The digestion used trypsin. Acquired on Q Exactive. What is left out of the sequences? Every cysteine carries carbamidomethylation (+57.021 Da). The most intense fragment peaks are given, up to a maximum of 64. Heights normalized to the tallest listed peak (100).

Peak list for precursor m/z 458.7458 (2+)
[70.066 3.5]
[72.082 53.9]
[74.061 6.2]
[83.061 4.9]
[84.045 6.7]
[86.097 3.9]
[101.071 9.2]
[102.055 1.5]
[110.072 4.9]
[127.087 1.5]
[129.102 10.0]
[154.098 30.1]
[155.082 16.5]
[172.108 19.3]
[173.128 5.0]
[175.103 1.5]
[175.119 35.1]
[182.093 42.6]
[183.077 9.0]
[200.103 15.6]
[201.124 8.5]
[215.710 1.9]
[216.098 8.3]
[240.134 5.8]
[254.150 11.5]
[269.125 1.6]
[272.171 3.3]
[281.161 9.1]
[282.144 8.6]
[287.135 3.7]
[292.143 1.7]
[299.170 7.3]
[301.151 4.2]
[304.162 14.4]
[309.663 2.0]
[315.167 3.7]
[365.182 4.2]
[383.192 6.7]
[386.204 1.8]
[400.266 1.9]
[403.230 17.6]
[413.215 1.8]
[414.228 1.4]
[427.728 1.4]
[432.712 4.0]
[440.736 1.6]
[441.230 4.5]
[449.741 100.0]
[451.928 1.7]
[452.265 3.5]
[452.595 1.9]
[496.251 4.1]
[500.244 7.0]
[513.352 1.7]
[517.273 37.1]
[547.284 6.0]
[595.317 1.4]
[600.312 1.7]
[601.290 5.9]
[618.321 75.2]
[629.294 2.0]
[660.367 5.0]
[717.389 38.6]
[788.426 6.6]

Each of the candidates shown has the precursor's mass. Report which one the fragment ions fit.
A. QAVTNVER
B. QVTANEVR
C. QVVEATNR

A, sequence QAVTNVER.

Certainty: almost certain, 99%
Labelled peaks: 72.082 is immonium V, 74.061 is immonium T, 84.045 is immonium E-H2O, 101.071 is a1, 102.055 is immonium E, 172.108 is a2, 173.128 is internal VT-CO, 175.119 is y1, 182.093 is b2-H2O, 183.077 is b2-NH3, 200.103 is b2, 201.124 is internal VT, 216.098 is internal TN, 281.161 is b3-H2O, 282.144 is b3-NH3, 287.135 is y2-NH3, 299.170 is b3, 301.151 is y5-NH3++, 304.162 is y2, 309.663 is y5++, 315.167 is internal VTN, 383.192 is b4-NH3, 386.204 is y3-NH3, 403.230 is y3, 449.741 is parent-H2O++, 496.251 is b5-H2O, 500.244 is y4-NH3, 517.273 is y4, 595.317 is b6-H2O, 600.312 is y5-H2O, 601.290 is y5-NH3, 618.321 is y5, 717.389 is y6, 788.426 is y7